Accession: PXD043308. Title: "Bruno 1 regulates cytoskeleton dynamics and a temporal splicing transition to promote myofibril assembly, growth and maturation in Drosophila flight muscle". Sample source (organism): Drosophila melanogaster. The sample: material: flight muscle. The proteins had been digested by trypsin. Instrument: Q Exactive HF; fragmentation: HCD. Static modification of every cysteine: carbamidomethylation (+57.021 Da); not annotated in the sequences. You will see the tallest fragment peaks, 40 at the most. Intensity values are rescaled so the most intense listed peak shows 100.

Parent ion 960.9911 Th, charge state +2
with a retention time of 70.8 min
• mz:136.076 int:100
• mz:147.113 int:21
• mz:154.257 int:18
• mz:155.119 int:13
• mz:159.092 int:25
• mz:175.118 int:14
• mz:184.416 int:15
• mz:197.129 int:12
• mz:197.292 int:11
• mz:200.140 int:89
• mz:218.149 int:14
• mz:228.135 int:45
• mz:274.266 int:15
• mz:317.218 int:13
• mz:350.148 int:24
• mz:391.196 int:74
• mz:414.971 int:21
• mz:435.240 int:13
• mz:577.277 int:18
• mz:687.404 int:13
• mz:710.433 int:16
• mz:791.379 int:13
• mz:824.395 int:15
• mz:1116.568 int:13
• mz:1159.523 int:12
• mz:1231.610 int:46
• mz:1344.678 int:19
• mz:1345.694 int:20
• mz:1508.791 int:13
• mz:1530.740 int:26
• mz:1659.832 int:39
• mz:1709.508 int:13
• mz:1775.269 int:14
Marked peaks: 136.076 = immonium Y | 147.113 = y1 | 159.092 = immonium W | 200.140 = a2 | 218.149 = y2 | 228.135 = b2 | 317.218 = y3 | 350.148 = internal YW | 391.196 = b3 | 577.277 = b4 | 687.404 = y6 | 1116.568 = y10 | 1231.610 = y11 | 1344.678 = y12
Proposed sequence: NLYWIDSNLDQIEVAK, almost certain, 99%
PTMs: none
Calculated mass: 1919.9629 Da
Error: +2.5 ppm
Explained intensity: 62%
Neutral mass: 1919.968 Da